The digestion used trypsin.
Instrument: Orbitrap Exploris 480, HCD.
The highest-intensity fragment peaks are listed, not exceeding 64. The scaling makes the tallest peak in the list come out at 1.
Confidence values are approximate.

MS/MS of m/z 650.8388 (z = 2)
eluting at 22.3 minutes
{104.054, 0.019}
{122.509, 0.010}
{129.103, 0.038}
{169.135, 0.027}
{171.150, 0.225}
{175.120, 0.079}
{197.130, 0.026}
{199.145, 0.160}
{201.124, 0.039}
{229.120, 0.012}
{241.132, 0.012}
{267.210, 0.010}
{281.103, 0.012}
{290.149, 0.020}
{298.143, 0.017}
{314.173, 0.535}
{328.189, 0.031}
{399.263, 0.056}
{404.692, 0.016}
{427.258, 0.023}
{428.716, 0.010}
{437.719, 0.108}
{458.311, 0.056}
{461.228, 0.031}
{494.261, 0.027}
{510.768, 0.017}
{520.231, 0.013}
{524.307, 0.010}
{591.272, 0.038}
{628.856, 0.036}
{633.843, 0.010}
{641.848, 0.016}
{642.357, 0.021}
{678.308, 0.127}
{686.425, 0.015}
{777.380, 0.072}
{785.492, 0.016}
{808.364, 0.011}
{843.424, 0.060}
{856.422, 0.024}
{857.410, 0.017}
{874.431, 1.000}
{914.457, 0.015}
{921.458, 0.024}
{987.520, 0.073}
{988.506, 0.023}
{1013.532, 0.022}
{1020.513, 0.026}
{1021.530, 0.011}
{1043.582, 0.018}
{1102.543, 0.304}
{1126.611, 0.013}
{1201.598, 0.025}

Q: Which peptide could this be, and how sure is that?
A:
  VVDLPVSATEDR | very likely

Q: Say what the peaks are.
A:
169.14	internal PV-CO
171.15	a2
175.12	y1
197.13	internal PV
199.15	b2
201.12	internal DL-CO
229.12	internal DL
290.15	y2
314.17	b3
328.19	internal VDL
399.26	a4
427.26	b4
428.72	y8-H2O^2
437.72	y8^2
494.26	y9^2
524.31	b5
591.27	y5
678.31	y6
777.38	y7
856.42	y8-H2O
857.41	y8-NH3
874.43	y8
987.52	y9
1102.54	y10

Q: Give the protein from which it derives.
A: Mg-protoporphyrin IX chelatase (SAMN02745219_01188, A0A1M6EGB9, Desulfofundulus thermosubterraneus), residues 97 to 108.

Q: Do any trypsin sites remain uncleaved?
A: Missed sites: 0.

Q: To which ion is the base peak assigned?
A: At m/z 874.431 the ion is y8, which denotes the last 8 residues (PVSATEDR), charge 1+.